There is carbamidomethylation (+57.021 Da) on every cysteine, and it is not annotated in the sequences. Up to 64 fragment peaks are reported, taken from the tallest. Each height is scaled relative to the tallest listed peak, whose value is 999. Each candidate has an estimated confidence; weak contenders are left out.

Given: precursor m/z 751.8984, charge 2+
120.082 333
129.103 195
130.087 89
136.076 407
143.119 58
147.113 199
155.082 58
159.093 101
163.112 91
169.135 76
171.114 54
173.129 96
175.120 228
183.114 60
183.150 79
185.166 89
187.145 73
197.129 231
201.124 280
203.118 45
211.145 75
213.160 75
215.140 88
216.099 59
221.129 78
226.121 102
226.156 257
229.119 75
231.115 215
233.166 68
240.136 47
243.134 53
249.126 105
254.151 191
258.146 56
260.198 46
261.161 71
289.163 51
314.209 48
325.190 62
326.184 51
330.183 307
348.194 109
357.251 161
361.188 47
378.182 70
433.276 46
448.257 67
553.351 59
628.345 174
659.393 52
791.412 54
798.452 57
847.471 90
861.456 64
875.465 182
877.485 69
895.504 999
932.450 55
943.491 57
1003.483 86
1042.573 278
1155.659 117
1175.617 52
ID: (+26)-LGYWNQQMVPIK (very low, 35%)
Observed mass: 1501.782 Da
Matched peaks: 129.103 -> y1-H2O, 130.087 -> y1-NH3, 136.076 -> immonium Y, 147.113 -> y1, 159.093 -> immonium W, 169.135 -> a2, 197.129 -> b2, 260.198 -> y2, 357.251 -> y3

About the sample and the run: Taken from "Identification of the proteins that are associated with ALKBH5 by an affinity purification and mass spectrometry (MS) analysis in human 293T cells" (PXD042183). The sample was sourced from Homo sapiens. Recorded for this sample: strain: HEK293T; material: nuclear extract; genotype: overexpression of HA-tagged ALKBH5; treatment: anti-HA affinity purification (bait HA-ALKBH5); medium: DMEM with 10% fetal bovine serum; extract: anti-HA immunoprecipitate, in-gel. Digestion was done with trypsin. Spectra were acquired by HCD fragmentation; the instrument was Q Exactive.